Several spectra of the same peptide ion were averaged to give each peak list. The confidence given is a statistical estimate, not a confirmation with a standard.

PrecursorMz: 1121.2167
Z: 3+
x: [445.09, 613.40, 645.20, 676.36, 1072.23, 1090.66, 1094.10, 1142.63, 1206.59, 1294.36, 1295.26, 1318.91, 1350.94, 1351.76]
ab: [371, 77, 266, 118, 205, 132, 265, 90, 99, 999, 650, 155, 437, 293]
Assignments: [(676.36, "y5+"), (1090.66, "y9+"), (1072.23, "y18++"), (1294.36, "y22++"), (1350.94, "y23++ +I"), (445.09, "b4-NH3+"), (645.20, "b6-NH3+")]
Rank 1: QAFDEAISELDTLSEESYKDSTLIM[Oxidation]QLLR
Chance of being right: 60%
Alternatives: other 40%

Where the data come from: Taxonomy: Zea mays. MS2 fragmentation method: HCD. Fragment masses are of low resolution, good to about 0.5 m/z.